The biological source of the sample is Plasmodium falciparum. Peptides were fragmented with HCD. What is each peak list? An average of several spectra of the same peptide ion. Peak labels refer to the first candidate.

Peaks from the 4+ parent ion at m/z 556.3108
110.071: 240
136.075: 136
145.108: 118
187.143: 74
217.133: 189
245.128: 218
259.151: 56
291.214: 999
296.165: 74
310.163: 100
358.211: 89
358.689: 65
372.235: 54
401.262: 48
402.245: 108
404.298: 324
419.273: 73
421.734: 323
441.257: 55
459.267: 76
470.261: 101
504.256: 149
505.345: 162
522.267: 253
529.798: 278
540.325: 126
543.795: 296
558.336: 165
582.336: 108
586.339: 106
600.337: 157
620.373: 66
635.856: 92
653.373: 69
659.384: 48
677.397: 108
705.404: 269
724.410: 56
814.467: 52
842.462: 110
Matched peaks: {"y1 +K(+144.10)": 291.21, "y2 +L": 404.30, "y3 +T": 505.35, "y4 +D": 620.37, "y5 +G": 677.40, "b1 +(+144.10)-N": 259.15, "b2 +L": 372.24, "b3 +S": 459.27, "b4 +V": 558.34, "b5 +F": 705.40, "b6 +H": 842.46, "b6++": 421.73, "b7++ +P": 470.26, "b8++ +F": 543.80, "b9++ +I": 600.34, "b10++ +A": 635.86, "y5-H2O": 659.38, "b3-H2O": 441.26, "b4-H2O": 540.33, "a6": 814.47, "int PF-CO": 217.13, "int PF": 245.13, "int PFI": 358.21, "immonium H": 110.07, "whole tag": 145.11}
Candidates:
1. (+144.10)-NLSVFHPFIAQFGDTLK(+144.10), almost certain
Modified residues: an iTRAQ 4-plex tag on the N-terminus and an iTRAQ 4-plex tag on K17
Chemical formula: C100[13C]6H160N24[15N]2O26
Explained intensity: 73%
Cleavages seen: 15 of 16